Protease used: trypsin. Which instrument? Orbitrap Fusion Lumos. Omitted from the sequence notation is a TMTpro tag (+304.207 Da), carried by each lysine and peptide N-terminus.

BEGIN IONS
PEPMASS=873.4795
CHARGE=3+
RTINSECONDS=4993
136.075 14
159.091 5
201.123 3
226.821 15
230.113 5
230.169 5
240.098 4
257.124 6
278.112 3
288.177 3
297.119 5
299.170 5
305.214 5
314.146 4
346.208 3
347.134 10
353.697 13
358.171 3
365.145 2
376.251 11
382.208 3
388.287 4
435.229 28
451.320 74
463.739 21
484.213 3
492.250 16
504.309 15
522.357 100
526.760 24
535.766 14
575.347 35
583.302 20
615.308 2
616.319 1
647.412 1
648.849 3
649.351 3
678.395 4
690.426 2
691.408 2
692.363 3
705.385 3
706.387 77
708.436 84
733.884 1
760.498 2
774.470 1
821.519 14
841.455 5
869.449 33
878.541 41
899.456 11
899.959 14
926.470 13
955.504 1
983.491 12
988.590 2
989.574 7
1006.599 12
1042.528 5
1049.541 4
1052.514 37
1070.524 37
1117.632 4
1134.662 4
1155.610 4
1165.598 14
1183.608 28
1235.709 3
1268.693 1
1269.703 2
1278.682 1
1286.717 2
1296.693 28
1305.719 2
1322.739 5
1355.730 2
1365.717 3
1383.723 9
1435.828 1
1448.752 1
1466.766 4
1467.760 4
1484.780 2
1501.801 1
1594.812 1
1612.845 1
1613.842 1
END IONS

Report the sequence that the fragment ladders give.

Precursor at m/z 873.4795 and 3+, hence neutral mass 2617.417 Da.

y series, reading in from the C-terminus, initial value water plus a proton (19.018):
y1 451.320: +432.302 = K(+304.21)
y2 522.357: +71.037 = A
y3 708.436: +186.079 = W
y4 821.519: +113.083 = L/I
y5 878.541: +57.022 = G
y6 1006.599: +128.058 = Q
y7 1134.662: +128.063 = Q
y8 1235.709: +101.047 = T
y9 1322.739: +87.030 = S
y10 1435.828: +113.089 = L/I
What remains between the final y ion and the whole peptide (MH+)? 1182.60 = a stretch of undetermined residues

b ions, from the N-terminus, starting at a proton (1.007):
b1 376.251: +375.244 = A with the terminal +304.21
b2 504.309: +128.058 = Q
b3 575.347: +71.038 = A
b4 706.387: +131.040 = M
b5 869.449: +163.062 = Y
b6 926.470: +57.021 = G
b7 983.491: +57.021 = G
b8 1070.524: +87.033 = S
b9 1183.608: +113.084 = L/I
b10 1296.693: +113.085 = L/I
b11 1383.723: +87.030 = S
b12 1484.780: +101.057 = T
b13 1612.845: +128.065 = Q

AQAMYGGSLLSTQQGLWAK is the matched peptide, and its calculated mass is 2617.418 Da. The mass differences alone cannot distinguish L from I.

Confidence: 0.99
Matched peaks:
y2: 522.357
y3: 708.436
b4: 706.387
y1: 451.320
y5: 878.541
b8-H2O: 1052.514
b8: 1070.524
b3: 575.347
b5: 869.449
b10: 1296.693
b9: 1183.608
b2: 504.309
y4: 821.519
b9-H2O: 1165.598
Imm-Y: 136.075
b6: 926.470
y6: 1006.599
b7: 983.491
b1: 376.251
b11: 1383.723
y6-NH3: 989.574
QQ internal: 257.124
QGL internal: 299.170
whole tag: 305.214
TQ internal: 230.113
a5: 841.455
Imm-W: 159.091
y9: 1322.739
a8: 1042.528
b12-H2O isotope: 1467.760
y7: 1134.662
b12-H2O: 1466.766
y17-NH3²⁺: 1049.541
QQG internal: 314.146
a4: 678.395
y7-NH3: 1117.632
a9: 1155.610
SL internal: 201.123
y3-NH3²⁺: 346.208
YGG internal: 278.112
b11-H2O: 1365.717
y8: 1235.709
TQQ internal: 358.171
YGGS internal: 365.145
b12: 1484.780
y3-NH3: 691.408
y3-H2O: 690.426
a10 isotope: 1269.703
y9-NH3: 1305.719
a11: 1355.730
b10-H2O: 1278.682
a10: 1268.693
b13 isotope: 1613.842
y10: 1435.828
a7: 955.504
b13: 1612.845
b13-H2O: 1594.812